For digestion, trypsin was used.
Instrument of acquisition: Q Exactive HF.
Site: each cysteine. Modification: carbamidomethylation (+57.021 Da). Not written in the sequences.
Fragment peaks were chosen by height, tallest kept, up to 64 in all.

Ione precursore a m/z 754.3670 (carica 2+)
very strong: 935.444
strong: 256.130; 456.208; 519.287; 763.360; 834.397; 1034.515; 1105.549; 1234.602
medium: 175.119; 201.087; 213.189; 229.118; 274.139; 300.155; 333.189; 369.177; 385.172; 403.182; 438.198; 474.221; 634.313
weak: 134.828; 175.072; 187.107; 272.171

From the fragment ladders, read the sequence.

The 2+ precursor ion, m/z 754.3670, has neutral mass 1506.719 Da.

In the y series, reading runs from the C-terminus and begins at water plus a proton (19.018):
y1 175.119: +156.101 = R
y3 333.189: +158.070 = possibly A + S, or G + T
y ion 519.287: +186.098 = possibly W, or S + V
y ion 634.313: +115.026 = D
y ion 763.360: +129.047 = E
y ion 834.397: +71.037 = A
y ion 935.444: +101.047 = T
y ion 1034.515: +99.071 = V
y ion 1105.549: +71.034 = A
y ion 1234.602: +129.053 = E
Last y ion to whole peptide (MH+): 273.12 = possibly C(+57.02) + L/I, or S + W

b series, reading in from the N-terminus, initial value a proton (1.007):
b2 175.072: +174.065 = maybe S + S
b3 274.139: +99.067 = V
b4 403.182: +129.043 = E
b5 474.221: +71.039 = A

These singly charged ions give only part of the sequence: <gap 174.065>VEAVTAED<gap 186.098><gap 158.070>R.

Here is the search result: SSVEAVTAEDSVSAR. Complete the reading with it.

- SS: calculated 174.064, observed 174.065
- SV: calculated 186.100, observed 186.098
- SA: calculated 158.069, observed 158.070
Total: 1506.716 Da calculated, 1506.719 Da from the precursor.

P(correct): 99%
Peak identities:
- y1 +R, 175.119
- y3 +SA, 333.189
- y5 +SV, 519.287
- y6 +D, 634.313
- y7 +E, 763.360
- y8 +A, 834.397
- y9 +T, 935.444
- y10 +V, 1034.515
- y11 +A, 1105.549
- y12 +E, 1234.602
- b2 +SS, 175.072
- b3 +V, 274.139
- b4 +E, 403.182
- b5 +A, 474.221
- b3-H2O, 256.130
- b4-H2O, 385.172
- b5-H2O, 456.208
- int SV, 187.107
- int EA, 201.087
- int VE, 229.118
- int VEA, 300.155